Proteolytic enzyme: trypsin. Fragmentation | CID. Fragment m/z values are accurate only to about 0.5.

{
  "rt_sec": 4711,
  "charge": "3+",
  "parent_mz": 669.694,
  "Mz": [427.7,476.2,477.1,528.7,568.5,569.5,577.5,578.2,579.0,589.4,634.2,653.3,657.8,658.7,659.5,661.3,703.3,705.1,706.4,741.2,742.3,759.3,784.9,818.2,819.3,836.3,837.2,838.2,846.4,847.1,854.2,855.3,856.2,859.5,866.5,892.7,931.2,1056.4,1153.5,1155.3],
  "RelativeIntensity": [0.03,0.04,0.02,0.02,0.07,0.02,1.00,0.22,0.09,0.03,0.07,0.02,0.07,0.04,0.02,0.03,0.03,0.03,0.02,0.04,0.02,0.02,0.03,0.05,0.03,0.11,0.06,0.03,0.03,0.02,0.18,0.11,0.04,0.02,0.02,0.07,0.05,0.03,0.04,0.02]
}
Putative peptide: FETLSYLPPLTDEQLLK (prob. 0.90)
Peak assignments:
476.2 → b8++
577.5 → y10++
578.2 → b5
579.0 → b5 isotope
741.2 → b6
742.3 → b6 isotope
836.3 → b7-H2O
837.2 → b7-H2O isotope
846.4 → y7
854.2 → b7
855.3 → b7 isotope
1056.4 → y9
1153.5 → y10